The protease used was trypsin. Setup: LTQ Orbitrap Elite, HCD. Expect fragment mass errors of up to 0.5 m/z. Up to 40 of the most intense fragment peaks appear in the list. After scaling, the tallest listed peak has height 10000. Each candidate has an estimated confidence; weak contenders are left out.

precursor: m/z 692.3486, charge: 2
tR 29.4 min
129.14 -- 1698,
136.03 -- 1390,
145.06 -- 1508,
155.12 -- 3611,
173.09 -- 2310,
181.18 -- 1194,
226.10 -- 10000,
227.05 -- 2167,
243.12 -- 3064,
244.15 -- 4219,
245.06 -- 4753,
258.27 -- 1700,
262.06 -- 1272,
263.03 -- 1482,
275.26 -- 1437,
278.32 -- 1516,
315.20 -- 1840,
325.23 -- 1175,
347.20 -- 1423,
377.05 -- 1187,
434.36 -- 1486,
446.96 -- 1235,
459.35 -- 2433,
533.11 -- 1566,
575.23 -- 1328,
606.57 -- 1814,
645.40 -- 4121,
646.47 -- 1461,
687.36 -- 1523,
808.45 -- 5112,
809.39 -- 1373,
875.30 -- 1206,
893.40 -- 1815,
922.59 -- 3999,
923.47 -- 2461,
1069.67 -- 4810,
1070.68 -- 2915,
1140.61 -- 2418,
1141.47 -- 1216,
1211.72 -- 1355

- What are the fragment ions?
  129.14 = y1-H2O | 136.03 = imm(Y) | 145.06 = a2 | 155.12 = b2-H2O | 173.09 = b2 | 226.10 = b3-H2O | 244.15 = b3 | 258.27 = y2-NH3 | 275.26 = y2 | 315.20 = b4 | 434.36 = a5 | 459.35 = y4 | 606.57 = y11++ | 645.40 = y6 | 646.47 = y6 isotope | 808.45 = y7 | 809.39 = y7 isotope | 922.59 = y8 | 923.47 = y8 isotope | 1069.67 = y9 | 1070.68 = y9 isotope | 1140.61 = y10 | 1141.47 = y10 isotope | 1211.72 = y11

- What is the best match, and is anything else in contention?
  ATAAFNYGEALQK
Conf.: 0.99
Next best: n/a